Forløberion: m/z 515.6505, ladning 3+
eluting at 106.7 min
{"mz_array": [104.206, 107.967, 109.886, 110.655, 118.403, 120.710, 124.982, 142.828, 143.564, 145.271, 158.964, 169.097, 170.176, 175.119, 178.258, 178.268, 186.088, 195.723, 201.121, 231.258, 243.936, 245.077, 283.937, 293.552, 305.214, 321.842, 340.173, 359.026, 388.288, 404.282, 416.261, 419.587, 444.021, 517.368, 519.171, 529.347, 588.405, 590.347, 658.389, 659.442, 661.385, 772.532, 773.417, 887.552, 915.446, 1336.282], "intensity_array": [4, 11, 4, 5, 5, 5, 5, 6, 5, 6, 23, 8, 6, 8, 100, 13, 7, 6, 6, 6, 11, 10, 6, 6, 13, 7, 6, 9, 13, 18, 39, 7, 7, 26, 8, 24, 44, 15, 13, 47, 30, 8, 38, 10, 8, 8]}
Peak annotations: {"y1": 175.12, "y4": 416.26, "y5": 529.35, "y6": 658.39, "y7": 773.42, "b1": 404.28, "b2": 517.37, "b3": 588.41, "b4": 659.44, "b5": 772.53, "b6": 887.55, "int. DE": 245.08, "intact tag": 305.21}
Ranking:
#1 (+304.21)-VLAALDELGLAR - 99%
Modified residues: a TMTpro tag on the N-terminus
Precursor mass error: +2.5 ppm
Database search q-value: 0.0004
Protein match: Steryl-sulfatase (Sts, P50427)
Location: 330-341
Protein's organism: Mus musculus
Order not fixed by the main ion series: G9-A11

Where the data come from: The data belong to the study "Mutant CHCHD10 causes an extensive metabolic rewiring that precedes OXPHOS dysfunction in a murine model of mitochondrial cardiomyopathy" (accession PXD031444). Organism: Mus musculus. Sample details: material: heart. The protease here was trypsin. Setup: Orbitrap Fusion Lumos, HCD.